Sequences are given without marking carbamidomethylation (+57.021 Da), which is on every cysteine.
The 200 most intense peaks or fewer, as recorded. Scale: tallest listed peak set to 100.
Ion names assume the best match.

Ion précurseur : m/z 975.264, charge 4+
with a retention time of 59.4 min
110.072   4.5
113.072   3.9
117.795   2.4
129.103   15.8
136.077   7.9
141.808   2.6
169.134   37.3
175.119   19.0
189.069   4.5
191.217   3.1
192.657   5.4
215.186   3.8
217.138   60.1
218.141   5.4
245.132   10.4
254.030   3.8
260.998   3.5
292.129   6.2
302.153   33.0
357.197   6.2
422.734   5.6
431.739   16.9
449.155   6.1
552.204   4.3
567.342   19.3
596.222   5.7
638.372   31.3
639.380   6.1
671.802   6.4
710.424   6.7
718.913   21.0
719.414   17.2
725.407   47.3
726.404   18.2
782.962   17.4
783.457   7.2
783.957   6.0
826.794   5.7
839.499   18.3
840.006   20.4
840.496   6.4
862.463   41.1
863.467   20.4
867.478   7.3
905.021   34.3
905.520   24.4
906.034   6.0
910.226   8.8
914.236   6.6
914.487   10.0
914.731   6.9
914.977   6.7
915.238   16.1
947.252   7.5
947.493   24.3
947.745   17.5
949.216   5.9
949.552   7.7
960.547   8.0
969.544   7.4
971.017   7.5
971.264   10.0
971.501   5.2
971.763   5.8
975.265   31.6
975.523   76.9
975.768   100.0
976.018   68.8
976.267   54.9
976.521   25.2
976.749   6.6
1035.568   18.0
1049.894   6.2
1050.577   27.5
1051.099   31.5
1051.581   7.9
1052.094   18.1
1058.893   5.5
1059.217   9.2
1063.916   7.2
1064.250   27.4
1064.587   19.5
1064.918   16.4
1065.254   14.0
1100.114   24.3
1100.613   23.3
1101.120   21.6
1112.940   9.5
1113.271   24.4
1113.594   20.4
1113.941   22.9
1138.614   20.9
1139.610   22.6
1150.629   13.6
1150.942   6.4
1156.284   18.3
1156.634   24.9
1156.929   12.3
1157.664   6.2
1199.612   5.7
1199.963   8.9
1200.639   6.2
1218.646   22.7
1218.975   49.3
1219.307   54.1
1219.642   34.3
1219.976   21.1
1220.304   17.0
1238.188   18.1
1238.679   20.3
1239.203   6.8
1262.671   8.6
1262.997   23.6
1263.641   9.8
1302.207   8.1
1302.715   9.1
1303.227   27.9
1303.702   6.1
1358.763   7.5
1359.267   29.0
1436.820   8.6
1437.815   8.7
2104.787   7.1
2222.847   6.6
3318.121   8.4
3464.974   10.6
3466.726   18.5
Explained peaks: {"175.119": "y1", "567.342": "y5", "638.372": "y6", "725.407": "y7", "862.463": "y8", "431.739": "y8(2+)", "1138.614": "y10", "1436.820": "y13", "718.913": "y13(2+)", "782.962": "y14(2+)", "839.499": "y15(2+)", "905.021": "y16(2+)", "1050.577": "y18(2+)", "1100.114": "y19(2+)", "1238.188": "y21(2+)", "1302.207": "y22(2+)", "1358.763": "y23(2+)", "1063.916": "y27(3+)", "1112.940": "y28(3+)", "1199.612": "y30(3+)", "1218.646": "y31(3+)", "914.236": "y31(4+)", "245.132": "b2", "302.153": "b3", "422.734": "y8-H2O(2+)", "960.547": "y17-NH3(2+)", "217.138": "a2", "971.017": "p-NH3(4+)", "975.265": "p(4+)", "189.069": "int(MG)", "292.129": "int(QY)", "449.155": "int(MGME)", "110.072": "immonium H", "136.077": "immonium Y", "218.141": "a2 isotope", "639.380": "y6 isotope", "719.414": "y13(2+) isotope", "726.404": "y7 isotope", "783.457": "y14(2+) isotope", "783.957": "y14(2+) 2nd isotope", "840.006": "y15(2+) isotope", "863.467": "y8 isotope", "905.520": "y16(2+) isotope", "914.487": "y31(4+) isotope", "914.731": "y31(4+) 2nd isotope", "914.977": "y31(4+) 3rd isotope", "971.264": "p-NH3(4+) isotope", "975.523": "p(4+) isotope", "975.768": "p(4+) 2nd isotope", "976.018": "p(4+) 3rd isotope", "1100.613": "y19(2+) isotope", "1101.120": "y19(2+) 2nd isotope", "1113.271": "y28(3+) isotope", "1139.610": "y10 isotope", "1218.975": "y31(3+) isotope", "1219.307": "y31(3+) 2nd isotope", "1219.642": "y31(3+) 3rd isotope", "1302.715": "y22(2+) isotope", "1437.815": "y13 isotope"}
Candidate peptides: {"IMGMEFSEEKIQYLVYQMLKGLKYIHSAGVVHR": "99%"}
Mods: none
Chemical formula: C178H281N45O47S3
Calculated mass: 3897.0144 Da
Explained intensity: 59%
Taxon: Homo sapiens
Measured neutral mass: 3897.027 Da

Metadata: The biological material was derived from Homo sapiens. Digestion of the proteins employed trypsin. Fragmented by HCD.